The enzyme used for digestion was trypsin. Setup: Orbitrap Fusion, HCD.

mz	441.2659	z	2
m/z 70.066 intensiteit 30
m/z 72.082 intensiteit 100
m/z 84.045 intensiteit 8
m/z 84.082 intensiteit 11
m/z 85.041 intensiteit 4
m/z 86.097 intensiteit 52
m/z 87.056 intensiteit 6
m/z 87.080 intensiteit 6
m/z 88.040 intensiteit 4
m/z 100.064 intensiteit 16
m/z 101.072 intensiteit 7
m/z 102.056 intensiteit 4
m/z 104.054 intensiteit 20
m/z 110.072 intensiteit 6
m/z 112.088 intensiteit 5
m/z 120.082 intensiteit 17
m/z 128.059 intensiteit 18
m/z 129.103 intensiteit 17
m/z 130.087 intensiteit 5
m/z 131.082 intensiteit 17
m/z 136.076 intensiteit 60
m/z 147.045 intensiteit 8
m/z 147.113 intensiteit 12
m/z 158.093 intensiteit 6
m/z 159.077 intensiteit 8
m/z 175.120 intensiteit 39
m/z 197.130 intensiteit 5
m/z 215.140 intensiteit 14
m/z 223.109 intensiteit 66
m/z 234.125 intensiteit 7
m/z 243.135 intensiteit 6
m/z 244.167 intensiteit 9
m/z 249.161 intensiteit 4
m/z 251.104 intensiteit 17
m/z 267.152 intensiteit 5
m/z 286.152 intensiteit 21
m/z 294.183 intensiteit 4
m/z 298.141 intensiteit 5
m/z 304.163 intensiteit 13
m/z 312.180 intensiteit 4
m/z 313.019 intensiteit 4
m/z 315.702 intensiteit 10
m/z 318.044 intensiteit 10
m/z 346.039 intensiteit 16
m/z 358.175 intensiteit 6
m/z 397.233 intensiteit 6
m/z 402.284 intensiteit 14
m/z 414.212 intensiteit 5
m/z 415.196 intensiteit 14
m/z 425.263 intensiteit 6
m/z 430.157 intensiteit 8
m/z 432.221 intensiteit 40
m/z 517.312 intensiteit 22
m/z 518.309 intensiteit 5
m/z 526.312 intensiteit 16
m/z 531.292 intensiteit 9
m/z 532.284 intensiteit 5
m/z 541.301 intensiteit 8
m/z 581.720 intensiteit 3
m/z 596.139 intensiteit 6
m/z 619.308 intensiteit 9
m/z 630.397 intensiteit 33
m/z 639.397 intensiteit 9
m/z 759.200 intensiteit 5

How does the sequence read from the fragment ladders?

The precursor at m/z 441.2659 with charge 2+ has a neutral mass of 880.517 Da.

The y ladder begins at 19.018 (water plus a proton) and is read from the C-terminus:
y1 175.120: +156.102 = R
y2 312.180: +137.060 = H
y3 425.263: +113.083 = L/I
y4 526.312: +101.049 = T
y5 639.397: +113.085 = L/I
From the final y ion to the full peptide (MH+): 242.13 = a gap (could be E + L/I, or K + N, in either order)

The steps fix [242.13]LTLHR, where a mass stands for residues that they leave open. Read L as L or I.

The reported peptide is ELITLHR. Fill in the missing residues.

242.13: EL, 242.127 by calculation
Its calculated mass is 880.513 Da, and the precursor gives 880.517.

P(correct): 95%
Peak labels: immonium E-18 = 84.045; immonium L/I = 86.097; a_1 = 102.056; immonium H = 110.072; immonium R-17 = 112.088; y_1-17 = 158.093; y_1 = 175.120; a_2 = 215.140; b_2 = 243.135; y_2 = 312.180; y_3 = 425.263; y_4 = 526.312; y_5 = 639.397